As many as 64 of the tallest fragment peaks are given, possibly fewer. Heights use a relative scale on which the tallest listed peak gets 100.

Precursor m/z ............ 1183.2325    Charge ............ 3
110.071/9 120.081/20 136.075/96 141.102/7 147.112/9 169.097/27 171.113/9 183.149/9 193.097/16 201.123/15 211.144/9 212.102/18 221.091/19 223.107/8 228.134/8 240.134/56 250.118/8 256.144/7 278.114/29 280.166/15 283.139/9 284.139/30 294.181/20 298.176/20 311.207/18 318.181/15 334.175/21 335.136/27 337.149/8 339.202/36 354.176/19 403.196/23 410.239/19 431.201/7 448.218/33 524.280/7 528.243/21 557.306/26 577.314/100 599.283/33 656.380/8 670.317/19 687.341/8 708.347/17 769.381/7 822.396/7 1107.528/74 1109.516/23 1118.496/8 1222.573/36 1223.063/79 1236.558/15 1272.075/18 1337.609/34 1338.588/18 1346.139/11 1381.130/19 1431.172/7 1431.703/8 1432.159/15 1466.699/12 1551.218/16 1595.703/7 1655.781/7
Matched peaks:
mz,ion
147.112,y1
294.181,y2
577.314,y4
708.347,y5
822.396,y6
1107.528,y9
1236.558,y10
1595.703,y13
1223.063,y21 2+
1346.139,y23 2+
1431.172,y25 2+
1466.699,y26 2+
171.113,b2
334.175,b3
448.218,b4
687.341,b7
403.196,y6-NH3 2+
1337.609,y23-NH3 2+
431.201,b4-NH3
528.243,b5-NH3
599.283,b6-NH3
670.317,b7-NH3
769.381,b8-NH3
141.102,internal-PA-CO
169.097,internal-PA
183.149,internal-PI-CO
193.097,internal-GY-CO
201.123,internal-IS
211.144,internal-PI
212.102,internal-NP
221.091,internal-GY
240.134,internal-PAA
250.118,internal-YN-CO
256.144,internal-PW-CO
278.114,internal-YN
280.166,internal-PIS-H2O
283.139,internal-NPA
284.139,internal-PW
298.176,internal-PIS
318.181,internal-VAF
335.136,internal-GYN
339.202,internal-PAAV
354.176,internal-NPAA
410.239,internal-PAAVA
557.306,internal-PAAVAF
110.071,imm H
120.081,imm F
136.075,imm Y
Matches:
#1 IGYNPAAVAFVPISGWHGDN[+0.9840]MLEPSTNMPWFK: likely, 80%

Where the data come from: This one is from Drosophila melanogaster. Digestion enzyme: trypsin. The measurements used Q Exactive as the mass spectrometer and HCD for fragmentation.